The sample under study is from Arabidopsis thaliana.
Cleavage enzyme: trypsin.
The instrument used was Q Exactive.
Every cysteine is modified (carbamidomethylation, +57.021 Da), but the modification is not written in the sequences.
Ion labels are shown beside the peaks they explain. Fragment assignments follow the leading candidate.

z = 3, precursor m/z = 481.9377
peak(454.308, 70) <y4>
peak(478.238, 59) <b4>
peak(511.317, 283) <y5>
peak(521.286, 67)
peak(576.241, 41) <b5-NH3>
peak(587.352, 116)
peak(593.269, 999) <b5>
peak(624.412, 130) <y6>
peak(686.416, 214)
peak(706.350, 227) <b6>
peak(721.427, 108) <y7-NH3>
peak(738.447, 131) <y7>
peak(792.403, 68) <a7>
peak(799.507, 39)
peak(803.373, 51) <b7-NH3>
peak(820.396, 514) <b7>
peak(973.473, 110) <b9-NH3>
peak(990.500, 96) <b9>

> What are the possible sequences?
RSFSDLNLGPIPK
Assignment confidence: secure

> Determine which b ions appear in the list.
b4, b5, b6, b7 and b9.

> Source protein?
Subtilisin-like protease SBT1.6 (SBT1.6, O49607), residues 139 to 151.

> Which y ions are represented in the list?
y4, y5, y6 and y7.

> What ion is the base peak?
The peak at m/z 593.269 is assigned to b5, which represents the first 5 residues (RSFSD), charge 1+.